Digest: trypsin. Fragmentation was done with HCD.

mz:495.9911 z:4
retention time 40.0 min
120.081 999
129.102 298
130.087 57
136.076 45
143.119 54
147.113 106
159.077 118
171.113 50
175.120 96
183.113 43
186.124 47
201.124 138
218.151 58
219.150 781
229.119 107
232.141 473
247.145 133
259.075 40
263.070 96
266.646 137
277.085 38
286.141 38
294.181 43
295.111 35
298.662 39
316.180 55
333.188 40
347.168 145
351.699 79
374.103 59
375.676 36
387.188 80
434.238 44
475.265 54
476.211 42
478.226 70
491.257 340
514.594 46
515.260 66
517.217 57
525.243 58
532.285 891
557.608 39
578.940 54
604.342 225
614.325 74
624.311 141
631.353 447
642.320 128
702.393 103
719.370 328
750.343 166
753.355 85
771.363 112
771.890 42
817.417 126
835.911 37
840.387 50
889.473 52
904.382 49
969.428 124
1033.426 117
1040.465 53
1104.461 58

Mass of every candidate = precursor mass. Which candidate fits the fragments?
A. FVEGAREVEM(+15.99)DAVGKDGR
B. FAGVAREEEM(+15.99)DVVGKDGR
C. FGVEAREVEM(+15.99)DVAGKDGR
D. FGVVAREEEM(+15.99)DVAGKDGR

Choice A (FVEGAREVEM(+15.99)DAVGKDGR).

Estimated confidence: very strong, 99%
Matched peaks: imm. F at 120.081 | int AV-28 at 143.119 | int AV at 171.113 | y1 at 175.120 | int GK at 186.124 | int VE-28 at 201.124 | a2 at 219.150 | int VE at 229.119 | y2 at 232.141 | b2 at 247.145 | int EM(+15.99)-18 at 259.075 | int M(+15.99)D at 263.070 | y5^2+ at 266.646 | int EM(+15.99) at 277.085 | int VEG at 286.141 | y6^2+ at 316.180 | y3 at 347.168 | y7^2+ at 351.699 | y4 at 475.265 | y5-17 at 515.260 | y5 at 532.285 | y16^3+ at 578.940 | y6-17 at 614.325 | y6 at 631.353 | y7 at 702.393 | y8 at 817.417